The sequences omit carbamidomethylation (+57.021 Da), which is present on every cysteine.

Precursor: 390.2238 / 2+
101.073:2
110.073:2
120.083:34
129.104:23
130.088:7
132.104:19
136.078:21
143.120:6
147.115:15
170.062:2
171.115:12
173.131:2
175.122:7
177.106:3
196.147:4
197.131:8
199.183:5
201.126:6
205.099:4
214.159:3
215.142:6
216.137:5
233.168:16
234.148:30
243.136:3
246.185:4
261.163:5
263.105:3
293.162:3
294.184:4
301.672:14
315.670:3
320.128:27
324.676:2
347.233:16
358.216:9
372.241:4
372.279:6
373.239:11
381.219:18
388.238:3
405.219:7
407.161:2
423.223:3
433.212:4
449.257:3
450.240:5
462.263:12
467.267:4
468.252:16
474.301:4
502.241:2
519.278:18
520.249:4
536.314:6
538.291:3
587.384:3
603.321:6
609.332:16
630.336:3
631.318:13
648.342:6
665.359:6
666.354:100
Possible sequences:
1. IGFDISK (99%)
Mods: none | Share of listed intensity explained: 57% | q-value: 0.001 | Neutral mass: 778.433 Da
Matched peaks:
120.083	immonium F
129.104	y1-H2O
130.088	y1-NH3
143.120	a2
147.115	y1
171.115	b2
173.131	int. IS-CO
177.106	int. GF-CO
201.126	int. IS
205.099	int. GF
216.137	y2-H2O
234.148	y2
263.105	int. FD
320.128	int. GFD
324.676	y6-H2O²⁺
347.233	y3
381.219	precursor-H2O²⁺
405.219	a4
433.212	b4
462.263	y4
609.332	y5
648.342	y6-H2O
666.354	y6

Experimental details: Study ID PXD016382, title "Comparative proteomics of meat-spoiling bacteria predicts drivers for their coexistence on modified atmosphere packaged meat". Recorded for this sample: material: bacterial cells; medium: meat simulation medium; time: exponential growth phase. Protein cleavage by trypsin. Fragment spectra were generated by HCD and measured on Q Exactive HF-X.